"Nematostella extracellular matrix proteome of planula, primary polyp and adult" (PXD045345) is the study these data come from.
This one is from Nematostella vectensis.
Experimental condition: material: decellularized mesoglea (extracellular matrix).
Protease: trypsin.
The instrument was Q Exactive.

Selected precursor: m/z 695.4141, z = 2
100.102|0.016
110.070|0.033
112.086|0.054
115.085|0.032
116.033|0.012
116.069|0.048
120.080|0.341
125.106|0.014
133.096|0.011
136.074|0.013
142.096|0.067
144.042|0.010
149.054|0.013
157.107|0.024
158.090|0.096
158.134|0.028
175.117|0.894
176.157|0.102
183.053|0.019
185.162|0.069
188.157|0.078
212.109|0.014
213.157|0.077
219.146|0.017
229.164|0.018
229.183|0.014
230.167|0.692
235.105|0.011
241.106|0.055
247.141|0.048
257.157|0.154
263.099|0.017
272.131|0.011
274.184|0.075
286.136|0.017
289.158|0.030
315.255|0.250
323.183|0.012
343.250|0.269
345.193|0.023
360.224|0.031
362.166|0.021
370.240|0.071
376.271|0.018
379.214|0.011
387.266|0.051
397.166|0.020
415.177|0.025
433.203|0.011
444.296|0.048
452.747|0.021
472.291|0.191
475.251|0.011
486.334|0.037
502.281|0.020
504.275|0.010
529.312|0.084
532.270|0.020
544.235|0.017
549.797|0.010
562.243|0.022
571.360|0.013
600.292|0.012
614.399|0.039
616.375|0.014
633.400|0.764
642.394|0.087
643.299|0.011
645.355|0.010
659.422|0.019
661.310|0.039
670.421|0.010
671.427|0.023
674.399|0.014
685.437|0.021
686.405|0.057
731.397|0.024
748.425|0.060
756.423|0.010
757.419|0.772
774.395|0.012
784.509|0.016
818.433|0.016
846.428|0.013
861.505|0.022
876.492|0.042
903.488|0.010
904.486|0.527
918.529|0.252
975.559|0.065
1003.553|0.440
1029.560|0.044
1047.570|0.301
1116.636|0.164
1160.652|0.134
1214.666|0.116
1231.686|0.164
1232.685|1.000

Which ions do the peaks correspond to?
175.117  y1
274.184  y2
387.266  y3
486.334  y4
633.400  y5
748.425  y6
861.505  y7
918.529  y8
1047.570  y9
343.250  b1
472.291  b2
529.312  b3
642.394  b4
757.419  b5
904.486  b6
1003.553  b7
1116.636  b8
157.107  y1-H2O
158.090  y1-NH3
257.157  y2-NH3
370.240  y3-NH3
616.375  y5-NH3
731.397  y6-NH3
1029.560  y9-H2O
315.255  a1
444.296  a2
614.399  a4
876.492  a6
975.559  a7
686.405  p-H2O^2
185.162  internal VI-CO
213.157  internal VI
219.146  internal FV-CO
235.105  internal DF-CO
247.141  internal FV
263.099  internal DF
286.136  internal GLD
360.224  internal FVI
362.166  internal DFV
415.177  internal EGLD
433.203  internal GLDF
475.251  internal LDFV
112.086  immonium R-NH3
120.080  immonium F
230.167  whole tag

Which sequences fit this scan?
1. [+229.1629]-IEGLDFVIVR, very strong, 99%

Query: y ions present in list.
y1, y2, y3, y4, y5, y6, y7, y8 and y9.

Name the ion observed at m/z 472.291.
The peak at m/z 472.291 is the ion b2, which here means the first 2 residues (IE), charge 1+.